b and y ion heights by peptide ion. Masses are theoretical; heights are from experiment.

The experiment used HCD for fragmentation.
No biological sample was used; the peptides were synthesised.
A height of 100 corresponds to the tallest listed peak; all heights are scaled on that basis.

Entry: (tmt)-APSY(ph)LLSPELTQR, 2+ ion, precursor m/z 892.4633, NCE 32
175.119	14	y1
301.207	100	b1
303.178	4	y2
398.260	2	b2
404.225	6	y3
485.292	2	b3
517.309	16	y4
646.352	2	y5
728.322	4	b4
742.363	13	y12^2
743.405	25	y6
830.437	18	y7
841.406	7	b5
943.521	8	y8
954.490	10	b6
1041.522	8	b7
1056.605	4	y9
1267.617	5	b9
1299.634	2	y10
1380.701	3	b10
1483.719	36	y12
1609.808	2	b12

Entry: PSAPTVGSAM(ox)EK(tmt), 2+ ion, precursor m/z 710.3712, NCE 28
185.092	3	b2
256.129	12	b3
353.182	2	b4
376.276	6	y1
434.226	1	y6^2
454.230	5	b5
483.760	5	y7^2
505.318	4	y2
534.284	2	y8^2
553.298	14	b6
582.810	100	y9^2
610.320	2	b7
618.329	32	y10^2
652.354	7	y3
661.845	3	y11^2
697.352	2	b8
723.391	8	y4
768.389	1	b9
810.423	10	y5
867.444	42	y6
966.513	6	y7
1067.560	3	y8
1164.613	11	y9

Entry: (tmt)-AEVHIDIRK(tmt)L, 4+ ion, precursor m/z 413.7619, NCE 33
132.102	3	y1
301.207	10	b1
323.234	17	y3^2
333.692	17	b4^2
375.243	9	y7^3
379.776	100	y4^2
390.234	2	b5^2
408.266	2	y8^3
430.250	41	b2
437.290	20	y5^2
447.748	26	b6^2
489.360	7	y2
493.832	30	y6^2
529.318	33	b3
562.361	13	y7^2
666.377	5	b4

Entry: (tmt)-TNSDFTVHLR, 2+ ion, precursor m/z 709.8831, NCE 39
175.119	100	y1
288.203	28	y2
331.218	17	b1
425.262	21	y3
445.261	13	b2
524.330	10	y4
532.293	7	b3
566.285	15	b8^2
625.378	12	y5
647.320	78	b4
772.446	69	y6
794.388	25	b5
887.473	6	y7
895.436	71	b6
974.505	11	y8
994.504	51	b7
1088.548	16	y9
1131.563	11	b8

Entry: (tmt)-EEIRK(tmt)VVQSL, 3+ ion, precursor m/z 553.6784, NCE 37
132.102	13	y1
219.134	15	y2
347.193	5	y3
359.213	16	b1
379.224	5	b4^2
488.255	64	b2
529.848	24	y7^2
557.853	2	b5^2
586.390	100	y8^2
601.339	4	b3
607.387	3	b6^2
650.911	13	y9^2
656.921	6	b7^2
720.951	7	b8^2
757.441	3	b4
902.587	4	y6